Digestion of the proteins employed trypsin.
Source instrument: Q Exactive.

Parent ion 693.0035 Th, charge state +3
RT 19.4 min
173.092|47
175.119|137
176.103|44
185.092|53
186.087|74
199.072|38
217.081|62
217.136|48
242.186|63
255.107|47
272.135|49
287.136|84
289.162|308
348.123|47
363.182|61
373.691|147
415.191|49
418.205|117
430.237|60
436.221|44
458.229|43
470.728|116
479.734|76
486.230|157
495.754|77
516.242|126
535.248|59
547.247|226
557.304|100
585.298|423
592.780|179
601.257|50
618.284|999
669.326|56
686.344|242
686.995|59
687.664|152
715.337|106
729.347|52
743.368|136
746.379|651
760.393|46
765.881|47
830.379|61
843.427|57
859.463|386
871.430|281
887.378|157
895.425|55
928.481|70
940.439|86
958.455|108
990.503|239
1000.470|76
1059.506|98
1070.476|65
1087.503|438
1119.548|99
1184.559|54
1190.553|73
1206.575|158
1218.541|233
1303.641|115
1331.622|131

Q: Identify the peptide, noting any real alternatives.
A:
#1 REEAVTGQSEMLKAEENR | 0.99

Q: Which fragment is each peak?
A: {"y1+": 175.119, "y2+": 289.162, "y3+": 418.205, "y4+": 547.247, "y5+": 618.284, "y6+": 746.379, "y6++": 373.691, "y7+": 859.463, "y7++": 430.237, "y8+": 990.503, "y8++": 495.754, "y9+": 1119.548, "y10+": 1206.575, "b3+": 415.191, "b4+": 486.230, "b5+": 585.298, "b6+": 686.344, "b7+": 743.368, "b8+": 871.430, "b8++": 436.221, "b9+": 958.455, "b9++": 479.734, "b10+": 1087.503, "b11+": 1218.541, "b12+": 1331.622, "b14++": 765.881, "y2-NH3+": 272.135, "y5-NH3+": 601.257, "y6-NH3+": 729.347, "b6-NH3+": 669.326, "b7-H2O++": 363.182, "b9-H2O+": 940.439, "b9-H2O++": 470.728, "b10-NH3+": 1070.476, "b10-H2O++": 535.248, "a5+": 557.304, "a8+": 843.427, "a10+": 1059.506, "a11+": 1190.553, "precursor-H2O+++": 686.995, "internal GQ": 186.087, "internal SE-H2O": 199.072, "internal SE": 217.081, "internal LK": 242.186, "internal TGQ": 287.136, "internal SEM": 348.123}
Probably mixed in: AEPSLGDAQPEDR (2+, m/z 692.82): y4+ 516.242, y6+ 715.337, y9+ 1000.470, y11+ 1184.559